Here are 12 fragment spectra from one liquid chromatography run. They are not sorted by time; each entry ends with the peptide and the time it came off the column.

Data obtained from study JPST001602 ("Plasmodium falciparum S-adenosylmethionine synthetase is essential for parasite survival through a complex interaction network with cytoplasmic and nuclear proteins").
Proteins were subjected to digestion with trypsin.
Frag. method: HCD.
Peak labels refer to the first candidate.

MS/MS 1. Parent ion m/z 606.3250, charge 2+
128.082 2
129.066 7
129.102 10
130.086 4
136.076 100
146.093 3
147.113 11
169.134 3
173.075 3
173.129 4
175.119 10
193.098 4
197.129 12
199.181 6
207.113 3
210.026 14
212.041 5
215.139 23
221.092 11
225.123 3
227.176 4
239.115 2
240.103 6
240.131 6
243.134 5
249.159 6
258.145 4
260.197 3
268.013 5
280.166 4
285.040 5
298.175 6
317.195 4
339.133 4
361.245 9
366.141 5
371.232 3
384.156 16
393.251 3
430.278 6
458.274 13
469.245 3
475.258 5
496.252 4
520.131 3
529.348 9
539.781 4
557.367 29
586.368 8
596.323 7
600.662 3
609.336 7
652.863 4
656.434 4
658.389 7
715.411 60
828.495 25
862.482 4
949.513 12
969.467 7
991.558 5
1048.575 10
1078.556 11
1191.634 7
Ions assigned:
  175.119 y1
  317.195 y3
  430.278 y4
  529.348 y5
  658.389 y6
  715.411 y7
  828.495 y8
  991.558 y9
  1048.575 y10
  221.092 b2
  384.156 b3
  366.141 b3-H2O
  193.098 a2
  136.076 immonium Y
Peptide matches:
#1 YGYLGEVIAAR: 99%
Probably co-isolated: QQGSLIIESFEKPSVR, charge 3, m/z 606.66; its peaks: y4 458.274, y5 586.368, y7 862.482, y8 949.513, y9 1078.556, y10 1191.634
Retention time: 30.8 min

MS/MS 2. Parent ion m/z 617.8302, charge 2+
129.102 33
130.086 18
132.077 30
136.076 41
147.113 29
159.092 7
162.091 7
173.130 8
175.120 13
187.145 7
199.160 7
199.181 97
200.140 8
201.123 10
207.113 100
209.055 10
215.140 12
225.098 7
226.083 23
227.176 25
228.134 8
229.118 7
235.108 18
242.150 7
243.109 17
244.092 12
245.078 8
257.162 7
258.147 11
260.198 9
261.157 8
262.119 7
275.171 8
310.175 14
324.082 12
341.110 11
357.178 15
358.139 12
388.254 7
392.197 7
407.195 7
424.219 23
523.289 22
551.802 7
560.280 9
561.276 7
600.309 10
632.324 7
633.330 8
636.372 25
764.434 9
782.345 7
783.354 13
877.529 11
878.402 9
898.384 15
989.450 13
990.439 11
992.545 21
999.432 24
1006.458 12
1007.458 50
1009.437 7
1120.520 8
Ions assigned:
  147.113 y1
  310.175 y2
  424.219 y3
  523.289 y4
  636.372 y5
  764.434 y6
  877.529 y7
  992.545 y8
  243.109 b2
  358.139 b3
  129.102 y1-H2O
  130.086 y1-NH3
  407.195 y3-NH3
  551.802 y9-H2O²⁺
  225.098 b2-H2O
  226.083 b2-NH3
  341.110 b3-NH3
  357.178 int. QDL
  136.076 immonium Y
Peptide matches:
#1 NQDLQIVNYK: 90%
Retention time: 24.6 min

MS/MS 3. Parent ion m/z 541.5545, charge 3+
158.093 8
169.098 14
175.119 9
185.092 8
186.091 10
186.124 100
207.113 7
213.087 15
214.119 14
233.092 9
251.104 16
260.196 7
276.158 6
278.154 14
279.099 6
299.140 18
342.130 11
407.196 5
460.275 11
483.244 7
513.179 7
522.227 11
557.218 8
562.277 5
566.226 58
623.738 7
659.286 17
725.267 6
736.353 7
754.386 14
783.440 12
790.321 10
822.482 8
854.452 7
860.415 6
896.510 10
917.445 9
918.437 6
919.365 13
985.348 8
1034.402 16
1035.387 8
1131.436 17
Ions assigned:
  278.154 y2
  407.196 y3
  522.227 y4
  659.286 y5
  790.321 y6
  919.365 y7
  1034.402 y8
  1131.436 y9
  566.226 y9²⁺
  623.738 y10²⁺
  214.119 b2
  557.218 y9-H2O²⁺
  186.124 a2
  185.092 int. DP-CO
  213.087 int. DP
  251.104 int. YD-CO
  279.099 int. YD
  342.130 int. PDE
  513.179 int. DEMH
Peptide matches:
#1 NVYDPDEMHDEMK: 99%
Retention time: 21.1 min

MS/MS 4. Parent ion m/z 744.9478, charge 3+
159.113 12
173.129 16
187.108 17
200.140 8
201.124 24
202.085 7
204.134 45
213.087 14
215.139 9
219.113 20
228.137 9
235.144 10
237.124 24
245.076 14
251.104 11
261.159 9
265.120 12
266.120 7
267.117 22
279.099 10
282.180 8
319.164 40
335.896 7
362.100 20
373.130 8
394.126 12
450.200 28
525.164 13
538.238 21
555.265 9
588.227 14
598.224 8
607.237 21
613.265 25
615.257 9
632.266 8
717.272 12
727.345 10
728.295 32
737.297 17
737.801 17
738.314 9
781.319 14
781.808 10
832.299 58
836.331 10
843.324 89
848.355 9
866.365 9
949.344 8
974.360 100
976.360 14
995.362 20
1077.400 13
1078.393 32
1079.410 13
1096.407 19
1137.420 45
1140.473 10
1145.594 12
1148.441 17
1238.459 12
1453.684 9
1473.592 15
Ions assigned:
  204.134 y2
  319.164 y3
  450.200 y4
  613.265 y5
  728.295 y6
  843.324 y7
  974.360 y8
  1137.420 y9
  1238.459 y10
  588.227 b5
  717.272 b6
  832.299 b7
  995.362 b8
  1096.407 b9
  187.108 y2-NH3
  1078.393 b9-H2O
  237.124 int. YT-CO
  245.076 int. DE
  251.104 int. DY-CO
  265.120 int. YT
  279.099 int. DY
  362.100 int. MDD
  394.126 int. DDY
  525.164 int. YMDD
Peptide matches:
#1 DDKNDEDYTYMDDYMDGK: 99%
Retention time: 26.2 min

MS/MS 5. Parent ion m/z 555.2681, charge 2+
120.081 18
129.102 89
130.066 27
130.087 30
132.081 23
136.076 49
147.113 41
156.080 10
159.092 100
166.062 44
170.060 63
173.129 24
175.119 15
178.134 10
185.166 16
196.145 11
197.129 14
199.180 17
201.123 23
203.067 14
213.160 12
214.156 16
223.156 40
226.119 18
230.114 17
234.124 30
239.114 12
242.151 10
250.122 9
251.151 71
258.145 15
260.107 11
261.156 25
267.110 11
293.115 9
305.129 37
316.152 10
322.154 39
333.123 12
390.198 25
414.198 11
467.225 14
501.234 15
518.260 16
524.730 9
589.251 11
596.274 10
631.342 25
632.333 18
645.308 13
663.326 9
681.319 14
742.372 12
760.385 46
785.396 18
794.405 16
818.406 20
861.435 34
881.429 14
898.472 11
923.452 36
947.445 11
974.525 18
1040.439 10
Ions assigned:
  147.113 y1
  390.198 y3
  518.260 y4
  631.342 y5
  760.385 y6
  923.452 y7
  129.102 y1-H2O
  130.087 y1-NH3
  258.145 y2-H2O
  501.234 y4-NH3
  742.372 y6-H2O
  322.154 a2
  136.076 immonium Y
  159.092 immonium W
Peptide matches:
#1 WYELQNEK: 99%
Retention time: 22.7 min

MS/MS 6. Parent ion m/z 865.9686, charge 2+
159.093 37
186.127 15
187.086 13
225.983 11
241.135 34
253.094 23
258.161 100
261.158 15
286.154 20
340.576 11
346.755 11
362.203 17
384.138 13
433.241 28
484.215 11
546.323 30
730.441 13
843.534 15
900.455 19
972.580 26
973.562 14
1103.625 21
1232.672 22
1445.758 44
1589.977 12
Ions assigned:
  261.158 y3
  362.203 y4
  433.241 y5
  546.323 y6
  730.441 y8
  843.534 y9
  972.580 y10
  1103.625 y11
  1232.672 y12
  1445.758 y15
  286.154 b2
  258.161 a2
  159.093 immonium W
Peptide matches:
#1 WVGGVEMELIAIATGGK: 90%
Retention time: 46.4 min

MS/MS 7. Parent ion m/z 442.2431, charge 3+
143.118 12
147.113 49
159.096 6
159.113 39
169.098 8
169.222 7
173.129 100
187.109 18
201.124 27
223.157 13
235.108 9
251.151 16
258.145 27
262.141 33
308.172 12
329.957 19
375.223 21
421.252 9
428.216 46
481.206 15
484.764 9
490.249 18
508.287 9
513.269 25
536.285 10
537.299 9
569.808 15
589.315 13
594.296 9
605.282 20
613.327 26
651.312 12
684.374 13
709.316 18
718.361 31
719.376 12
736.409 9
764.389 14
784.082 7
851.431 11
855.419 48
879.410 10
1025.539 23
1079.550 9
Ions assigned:
  147.113 y1
  262.141 y2
  375.223 y3
  490.249 y4
  605.282 y5
  718.361 y6
  855.419 y7
  428.216 y7²⁺
  484.764 y8²⁺
  1025.539 y9
  513.269 y9²⁺
  569.808 y10²⁺
  613.327 y11²⁺
  187.109 b2
  169.098 b2-H2O
  159.113 a2
  173.129 int. SI-CO
  201.124 int. SI
  223.157 int. IH-CO
  251.151 int. IH
  258.145 int. SIG
  308.172 int. GIH
  481.206 int. HIDD
Peptide matches:
#1 VSIGIHIDDIDK: 99%
Retention time: 29.4 min

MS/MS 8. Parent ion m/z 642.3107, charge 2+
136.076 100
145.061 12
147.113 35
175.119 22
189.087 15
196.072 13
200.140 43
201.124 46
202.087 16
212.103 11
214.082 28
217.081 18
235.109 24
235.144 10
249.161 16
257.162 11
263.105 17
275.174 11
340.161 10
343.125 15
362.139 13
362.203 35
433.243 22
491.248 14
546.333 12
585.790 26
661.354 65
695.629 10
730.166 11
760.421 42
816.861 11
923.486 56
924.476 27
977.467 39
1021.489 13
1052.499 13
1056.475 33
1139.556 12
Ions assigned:
  147.113 y1
  275.174 y2
  362.203 y3
  433.243 y4
  546.333 y5
  661.354 y6
  760.421 y7
  923.486 y8
  1139.556 y10
  145.061 b2
  257.162 y2-H2O
  214.082 b3-H2O
  343.125 b4-H2O
  189.087 int. SE-CO
  217.081 int. SE
  491.248 int. YVDL
  136.076 immonium Y
Peptide matches:
#1 GSSEYVDLASQK: 99%
Retention time: 21.5 min

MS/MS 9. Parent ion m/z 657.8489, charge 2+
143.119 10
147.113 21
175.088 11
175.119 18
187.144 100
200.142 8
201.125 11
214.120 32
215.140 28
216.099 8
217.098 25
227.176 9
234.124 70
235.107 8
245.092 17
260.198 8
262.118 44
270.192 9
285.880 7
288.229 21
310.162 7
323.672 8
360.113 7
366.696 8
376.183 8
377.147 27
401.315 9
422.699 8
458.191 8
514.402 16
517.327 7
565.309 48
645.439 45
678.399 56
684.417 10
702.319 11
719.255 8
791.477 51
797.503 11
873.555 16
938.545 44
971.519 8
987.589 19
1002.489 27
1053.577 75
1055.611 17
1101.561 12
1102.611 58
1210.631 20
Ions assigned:
  175.119 y1
  565.309 y4
  678.399 y5
  791.477 y6
  938.545 y7
  1053.577 y8
  262.118 b2
  377.147 b3
  270.192 y2-H2O
  245.092 b2-NH3
  234.124 a2
  227.176 int. LI
Peptide matches:
#1 NFDFLIYNLR: 99%
Retention time: 41.1 min

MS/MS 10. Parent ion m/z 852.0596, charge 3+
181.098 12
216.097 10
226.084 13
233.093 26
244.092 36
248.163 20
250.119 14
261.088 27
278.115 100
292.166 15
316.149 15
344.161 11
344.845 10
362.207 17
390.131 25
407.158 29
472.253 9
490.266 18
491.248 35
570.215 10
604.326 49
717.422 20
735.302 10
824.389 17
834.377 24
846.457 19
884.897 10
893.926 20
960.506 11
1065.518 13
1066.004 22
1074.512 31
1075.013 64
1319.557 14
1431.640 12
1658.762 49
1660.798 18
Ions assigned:
  248.163 y2
  362.207 y3
  491.248 y4
  604.326 y5
  717.422 y6
  846.457 y7
  960.506 y8
  1658.762 y14
  893.926 y15²⁺
  1074.512 y18²⁺
  278.115 b2
  407.158 b3
  1065.518 y18-H2O²⁺
  1066.004 y18-NH3²⁺
  261.088 b2-NH3
  390.131 b3-NH3
  1319.557 b11-NH3
  250.119 a2
  226.084 int. NE-H2O
  244.092 int. NE
  292.166 int. YK
  490.266 int. PTYK
  570.215 int. PNNDE
  1075.013 y18²⁺ M+1
Peptide matches:
#1 YNEPTYKPNNDEENEIIENTK: 99%
Retention time: 23.1 min

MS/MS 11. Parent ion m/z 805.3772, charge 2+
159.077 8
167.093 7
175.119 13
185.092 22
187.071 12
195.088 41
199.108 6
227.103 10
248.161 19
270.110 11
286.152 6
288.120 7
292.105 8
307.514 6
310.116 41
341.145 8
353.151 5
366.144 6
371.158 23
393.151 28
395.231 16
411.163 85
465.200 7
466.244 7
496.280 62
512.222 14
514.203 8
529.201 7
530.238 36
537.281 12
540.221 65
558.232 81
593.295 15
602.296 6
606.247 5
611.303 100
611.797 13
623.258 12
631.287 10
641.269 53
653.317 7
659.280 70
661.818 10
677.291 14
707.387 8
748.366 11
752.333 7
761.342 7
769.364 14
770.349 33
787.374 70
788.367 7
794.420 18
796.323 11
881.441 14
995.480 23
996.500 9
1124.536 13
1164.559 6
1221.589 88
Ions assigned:
  175.119 y1
  466.244 y3
  537.281 y4
  707.387 y6
  794.420 y7
  881.441 y8
  995.480 y9
  1124.536 y10
  1221.589 y11
  611.303 y11²⁺
  661.818 y12²⁺
  187.071 b2
  288.120 b3
  602.296 y11-H2O²⁺
  653.317 y12-NH3²⁺
  270.110 b3-H2O
  371.158 b4-H2O
  159.077 a2
  341.145 int. PEN
Peptide matches:
#1 GETTPENSSGLAQYR: 99%
Retention time: 20.0 min

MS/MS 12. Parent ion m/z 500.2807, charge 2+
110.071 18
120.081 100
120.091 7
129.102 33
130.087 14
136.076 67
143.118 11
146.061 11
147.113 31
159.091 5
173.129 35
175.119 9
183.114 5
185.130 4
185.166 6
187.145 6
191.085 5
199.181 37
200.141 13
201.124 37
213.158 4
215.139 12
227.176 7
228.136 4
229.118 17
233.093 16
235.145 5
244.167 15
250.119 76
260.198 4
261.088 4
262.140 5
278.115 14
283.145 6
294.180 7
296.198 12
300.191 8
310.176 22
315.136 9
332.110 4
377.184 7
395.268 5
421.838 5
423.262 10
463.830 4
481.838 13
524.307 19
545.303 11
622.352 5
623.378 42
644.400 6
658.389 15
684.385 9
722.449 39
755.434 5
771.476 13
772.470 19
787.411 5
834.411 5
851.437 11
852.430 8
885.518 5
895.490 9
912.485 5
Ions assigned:
  147.113 y1
  310.176 y2
  423.262 y3
  524.307 y4
  623.378 y5
  722.449 y6
  885.518 y7
  278.115 b2
  377.184 b3
  129.102 y1-H2O
  130.087 y1-NH3
  261.088 b2-NH3
  250.119 a2
  300.191 int. VVT
  136.076 immonium Y
Peptide matches:
#1 NYVVTLYK: 99%
Retention time: 26.7 min